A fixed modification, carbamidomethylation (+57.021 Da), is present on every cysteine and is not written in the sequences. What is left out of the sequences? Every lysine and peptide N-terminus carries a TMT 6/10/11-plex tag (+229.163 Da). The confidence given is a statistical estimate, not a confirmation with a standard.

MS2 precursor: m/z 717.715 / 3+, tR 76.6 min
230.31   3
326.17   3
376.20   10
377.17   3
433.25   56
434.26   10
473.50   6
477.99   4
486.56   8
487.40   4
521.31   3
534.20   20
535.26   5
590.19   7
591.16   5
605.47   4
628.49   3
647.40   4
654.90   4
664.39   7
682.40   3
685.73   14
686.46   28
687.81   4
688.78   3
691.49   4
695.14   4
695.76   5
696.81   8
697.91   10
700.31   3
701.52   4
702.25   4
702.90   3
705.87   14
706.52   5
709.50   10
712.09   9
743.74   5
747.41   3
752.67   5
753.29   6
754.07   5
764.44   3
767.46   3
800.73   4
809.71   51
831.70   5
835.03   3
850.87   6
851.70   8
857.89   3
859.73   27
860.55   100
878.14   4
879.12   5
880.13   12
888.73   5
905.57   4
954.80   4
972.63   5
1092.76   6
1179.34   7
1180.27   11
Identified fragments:
y1 376.20
y1 isotope 377.17
y2 433.25
y2 isotope 434.26
y7++ 486.56
y3 534.20
y3 isotope 535.26
b9++ 590.19
y4 647.40
b11-H2O++ 686.46
y11++ 702.90
prec-H2O+++ 712.09
b5 747.41
b13++ 809.71
b14++ 859.73
y7 972.63
b9 1179.34
Assignment: ATPTM[+15.9949]SEESPLDLTGK - 0.90
PTMs: oxidation on M5; Formula: C86[13C]8H157N19[15N]2O33S; Share of listed intensity explained: 42%; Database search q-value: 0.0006; Protein: Signal-induced proliferation-associated 1-like protein 3 (Sipa1l3, G3X9J0); Location: 1697-1712; Precursor neutral mass: 2150.123 Da

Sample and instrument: Species listed for the study: Homo sapiens and Mus musculus. Conditions of this sample: material: hippocampus; tmt channels: Ubqln2 knockout and wild type littermates mixed; method: TMT10-plex SPS-MS3, Orbitrap Fusion; fraction: 2. Proteolytic enzyme: trypsin. Fragment ions were generated by CID. MS2 resolution: low (0.5 m/z tolerance).